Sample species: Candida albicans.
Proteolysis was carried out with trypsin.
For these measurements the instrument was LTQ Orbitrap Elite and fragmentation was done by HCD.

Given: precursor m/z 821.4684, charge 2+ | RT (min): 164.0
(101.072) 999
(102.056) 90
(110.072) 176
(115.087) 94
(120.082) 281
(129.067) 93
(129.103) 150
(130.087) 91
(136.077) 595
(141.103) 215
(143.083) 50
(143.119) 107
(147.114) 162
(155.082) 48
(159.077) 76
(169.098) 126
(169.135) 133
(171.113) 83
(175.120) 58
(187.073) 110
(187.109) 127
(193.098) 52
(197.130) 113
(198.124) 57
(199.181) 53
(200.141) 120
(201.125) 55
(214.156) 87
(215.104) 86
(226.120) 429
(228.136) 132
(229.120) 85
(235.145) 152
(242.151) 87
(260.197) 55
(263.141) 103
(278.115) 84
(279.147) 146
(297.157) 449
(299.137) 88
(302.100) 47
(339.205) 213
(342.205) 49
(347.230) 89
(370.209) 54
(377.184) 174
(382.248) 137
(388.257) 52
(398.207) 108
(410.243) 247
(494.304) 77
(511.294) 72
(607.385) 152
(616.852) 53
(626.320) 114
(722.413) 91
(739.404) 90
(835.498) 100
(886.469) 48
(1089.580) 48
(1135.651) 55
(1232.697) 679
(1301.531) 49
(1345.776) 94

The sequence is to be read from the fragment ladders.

Precursor: m/z 821.4684; charge: 2+; neutral mass: 1640.922 Da.

Here is the y series, read from the C-terminus and starting from water plus a proton (19.018):
y1 147.114: +128.096 = K
y2 260.197: +113.083 = L/I
y3 347.230: +87.033 = S
y4 494.304: +147.074 = F
y5 607.385: +113.081 = L/I
y6 722.413: +115.028 = D
y7 835.498: +113.085 = L/I
y? 1135.651: +300.153 = an unassigned stretch
y? 1232.697: +97.046 = P
y? 1345.776: +113.079 = L/I
Between the last y ion and the whole peptide (MH+): 296.15 = an unassigned stretch

b ladder, starting at 1.007 for a proton, read from the N-terminus:
b2 169.098: +168.091 = tentatively A + P, order unknown
b3 297.157: +128.059 = Q
b4 410.243: +113.086 = L/I

What the steps support is [gap 168.091]QLP[gap 300.153]LDLFSLK; they leave the rest open. I and L are not distinguished.

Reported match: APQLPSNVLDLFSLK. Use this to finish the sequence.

168.091: AP, 168.090 by calculation
300.153: SNV, 300.143 by calculation
Peptide mass: 1640.914 Da (calculated).

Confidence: secure
Interpreted peaks: 101.072 imm. Q | 1232.697 y11 | 297.157 b3 | 120.082 imm. F | 410.243 b4 | 141.103 a2 | 339.205 int(PQL) | 147.114 y1 | 607.385 y5 | 129.103 y1-18 | 279.147 b3-18 | 382.248 a4 | 169.098 b2 | 626.320 int(PSNVLD) | 398.207 int(PSNV) | 835.498 y7 | 1345.776 y12 | 722.413 y6 | 130.087 y1-17 | 347.230 y3 | 299.137 int(PSN) | 494.304 y4 | 511.294 int(PSNVL) | 1135.651 y10 | 260.197 y2 | 616.852 y11^2+ | 342.205 int(LDL)